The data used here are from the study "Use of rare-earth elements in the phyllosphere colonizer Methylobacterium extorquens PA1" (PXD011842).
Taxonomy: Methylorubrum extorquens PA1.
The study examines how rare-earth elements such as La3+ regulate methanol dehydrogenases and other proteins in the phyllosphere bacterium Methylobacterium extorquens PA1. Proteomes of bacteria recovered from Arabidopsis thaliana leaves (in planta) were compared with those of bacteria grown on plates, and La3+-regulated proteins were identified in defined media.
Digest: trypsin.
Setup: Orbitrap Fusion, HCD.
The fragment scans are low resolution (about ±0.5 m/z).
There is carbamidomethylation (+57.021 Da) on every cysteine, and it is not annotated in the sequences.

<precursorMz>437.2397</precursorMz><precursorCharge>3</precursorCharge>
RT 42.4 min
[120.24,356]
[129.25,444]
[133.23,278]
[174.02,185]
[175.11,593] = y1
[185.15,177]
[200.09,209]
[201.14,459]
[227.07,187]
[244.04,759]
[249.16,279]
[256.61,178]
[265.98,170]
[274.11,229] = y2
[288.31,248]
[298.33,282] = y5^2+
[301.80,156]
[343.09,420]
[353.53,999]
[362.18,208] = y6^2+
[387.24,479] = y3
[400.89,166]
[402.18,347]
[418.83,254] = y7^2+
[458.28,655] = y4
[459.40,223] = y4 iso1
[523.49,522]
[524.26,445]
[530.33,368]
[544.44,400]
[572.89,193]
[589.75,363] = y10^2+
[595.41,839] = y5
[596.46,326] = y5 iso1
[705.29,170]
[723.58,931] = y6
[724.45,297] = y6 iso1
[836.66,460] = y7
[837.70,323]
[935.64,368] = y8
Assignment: MDQVLQHALVR 99%
PTMs: none
Formula: C56H96N18O16S
Calculated mass: 1308.6972 Da
Explained intensity: 44%
Bonds covered: 9 of 10
Neutral mass: 1308.697 Da
Residues whose order the peaks leave open: D2-Q3